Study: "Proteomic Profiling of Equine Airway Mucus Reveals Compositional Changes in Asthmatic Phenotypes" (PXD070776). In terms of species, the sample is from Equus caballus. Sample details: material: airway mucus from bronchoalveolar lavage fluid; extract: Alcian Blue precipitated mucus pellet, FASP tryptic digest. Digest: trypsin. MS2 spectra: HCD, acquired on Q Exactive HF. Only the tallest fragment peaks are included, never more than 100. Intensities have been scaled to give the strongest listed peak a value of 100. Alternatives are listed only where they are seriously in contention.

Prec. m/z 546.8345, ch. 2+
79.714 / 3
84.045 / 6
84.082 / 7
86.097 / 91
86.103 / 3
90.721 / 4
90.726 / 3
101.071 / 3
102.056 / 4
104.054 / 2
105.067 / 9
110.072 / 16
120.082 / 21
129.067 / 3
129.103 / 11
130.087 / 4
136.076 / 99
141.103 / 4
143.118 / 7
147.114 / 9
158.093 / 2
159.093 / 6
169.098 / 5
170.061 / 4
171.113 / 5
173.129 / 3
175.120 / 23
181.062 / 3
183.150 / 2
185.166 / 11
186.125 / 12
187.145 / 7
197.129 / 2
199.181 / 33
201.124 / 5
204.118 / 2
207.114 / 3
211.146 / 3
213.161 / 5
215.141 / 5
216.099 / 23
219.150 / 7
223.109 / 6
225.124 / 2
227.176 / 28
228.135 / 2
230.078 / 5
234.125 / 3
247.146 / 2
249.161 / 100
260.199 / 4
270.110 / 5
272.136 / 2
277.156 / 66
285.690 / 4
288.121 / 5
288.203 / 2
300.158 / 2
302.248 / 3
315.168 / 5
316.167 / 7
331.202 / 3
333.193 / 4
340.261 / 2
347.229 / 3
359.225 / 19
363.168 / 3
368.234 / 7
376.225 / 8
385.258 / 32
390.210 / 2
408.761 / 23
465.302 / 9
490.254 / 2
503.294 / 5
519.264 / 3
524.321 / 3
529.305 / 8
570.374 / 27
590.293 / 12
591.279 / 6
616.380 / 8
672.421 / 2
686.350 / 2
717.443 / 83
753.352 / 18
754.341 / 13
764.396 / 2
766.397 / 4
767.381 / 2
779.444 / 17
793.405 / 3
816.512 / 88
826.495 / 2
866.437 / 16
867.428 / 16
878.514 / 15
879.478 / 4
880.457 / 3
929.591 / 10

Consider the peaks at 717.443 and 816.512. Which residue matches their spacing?
The difference is 99.069, which corresponds to valine (V), residue mass 99.068.

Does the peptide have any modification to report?
Yes, modified as follows: carbamidomethylation on K5.

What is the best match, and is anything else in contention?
{"YLVFK[Carbamidomethyl]PLR": 0.90}

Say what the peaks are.
86.097,immonium L/I
120.082,immonium F
136.076,immonium Y
158.093,y1-NH3
175.120,y1
183.150,internal PL-CO
185.166,internal LV-CO
211.146,internal PL
213.161,internal LV
219.150,internal VF-CO
247.146,internal VF
249.161,a2
277.156,b2
285.690,y4^2+
288.203,y2
333.193,internal FK[Carbamidomethyl]
359.225,y5^2+
368.234,y3-NH3
376.225,b3
385.258,y3
408.761,y6^2+
465.302,y7^2+
570.374,y4
717.443,y5
816.512,y6
929.591,y7

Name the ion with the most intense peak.
m/z 249.161: a2, the first 2 residues (YL), charge 1+, minus CO.

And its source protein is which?
Ig-like domain-containing protein (A0A9L0SDG9), residues 308 to 315 (shared; other genes: 8).